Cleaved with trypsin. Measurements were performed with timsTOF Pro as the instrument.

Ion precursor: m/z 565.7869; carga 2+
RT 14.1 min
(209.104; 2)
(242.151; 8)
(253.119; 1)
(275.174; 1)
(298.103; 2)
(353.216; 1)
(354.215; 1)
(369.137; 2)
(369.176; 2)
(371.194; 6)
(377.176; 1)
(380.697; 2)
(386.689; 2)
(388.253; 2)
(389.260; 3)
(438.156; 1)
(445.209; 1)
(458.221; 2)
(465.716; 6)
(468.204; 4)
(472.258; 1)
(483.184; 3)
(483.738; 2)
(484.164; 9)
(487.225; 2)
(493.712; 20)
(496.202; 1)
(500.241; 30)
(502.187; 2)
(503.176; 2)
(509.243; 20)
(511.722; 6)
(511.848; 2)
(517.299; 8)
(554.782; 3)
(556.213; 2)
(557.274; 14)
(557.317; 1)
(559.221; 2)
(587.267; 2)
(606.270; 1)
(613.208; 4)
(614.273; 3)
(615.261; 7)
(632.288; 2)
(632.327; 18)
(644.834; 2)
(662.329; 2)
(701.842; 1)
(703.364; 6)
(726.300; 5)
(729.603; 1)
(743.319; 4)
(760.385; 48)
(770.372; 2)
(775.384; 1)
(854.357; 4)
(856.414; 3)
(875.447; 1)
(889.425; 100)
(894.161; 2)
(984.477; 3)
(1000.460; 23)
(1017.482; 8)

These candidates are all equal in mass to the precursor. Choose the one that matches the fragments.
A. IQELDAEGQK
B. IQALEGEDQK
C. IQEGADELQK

C; IQEGADELQK. Matching the b and y ions to the spectrum gives 11 for A, 8 for B and 17 for C.

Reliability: 99%
Fragment annotation:
mz,ion
242.151,b2
275.174,y2
371.194,b3
380.697,y7++
388.253,y3
445.209,y8++
500.241,y9-H2O++
509.243,y9++
517.299,y4
557.274,precursor-NH3++
614.273,b6
632.327,y5
703.364,y6
726.300,b7-NH3
743.319,b7
760.385,y7
856.414,b8
889.425,y8
984.477,b9
1000.460,y9-NH3
1017.482,y9